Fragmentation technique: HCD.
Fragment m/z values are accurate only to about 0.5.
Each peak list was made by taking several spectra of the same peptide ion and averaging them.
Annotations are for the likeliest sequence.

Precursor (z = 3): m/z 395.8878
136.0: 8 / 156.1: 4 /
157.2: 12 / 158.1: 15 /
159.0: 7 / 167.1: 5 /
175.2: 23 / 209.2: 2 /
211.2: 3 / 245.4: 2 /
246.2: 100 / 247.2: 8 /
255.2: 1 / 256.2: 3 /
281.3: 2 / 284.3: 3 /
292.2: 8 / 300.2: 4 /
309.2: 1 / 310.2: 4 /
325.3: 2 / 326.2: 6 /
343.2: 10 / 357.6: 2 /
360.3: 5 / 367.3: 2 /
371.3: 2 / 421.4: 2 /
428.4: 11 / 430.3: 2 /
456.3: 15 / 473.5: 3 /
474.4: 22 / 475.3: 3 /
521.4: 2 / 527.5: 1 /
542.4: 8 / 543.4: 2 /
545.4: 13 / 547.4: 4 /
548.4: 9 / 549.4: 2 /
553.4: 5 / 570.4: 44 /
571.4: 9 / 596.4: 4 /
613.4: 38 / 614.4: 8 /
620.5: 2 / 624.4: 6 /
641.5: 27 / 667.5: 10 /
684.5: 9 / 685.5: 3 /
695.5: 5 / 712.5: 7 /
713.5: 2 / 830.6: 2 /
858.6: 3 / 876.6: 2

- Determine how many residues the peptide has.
  Number of residues: 10.

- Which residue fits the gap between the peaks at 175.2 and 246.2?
  A gap of 71.0 fits alanine (A), residue mass 71.0.

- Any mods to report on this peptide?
  Negative.

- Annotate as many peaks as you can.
    157.2 y1-H2O
  158.1 y1-NH3
  175.2 y1
  246.2 y2
  326.2 b2-NH3
  343.2 b2
  428.4 a3
  456.3 b3
  474.4 y4
  475.3 y4 iso1
  542.4 a4
  545.4 y5
  553.4 b4-NH3
  570.4 b4
  571.4 b4 iso1
  613.4 a5
  624.4 b5-NH3
  641.5 b5
  695.5 b6-NH3
  712.5 b6
  713.5 b6 iso1

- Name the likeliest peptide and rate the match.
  {"RWINAALDAR": 0.99}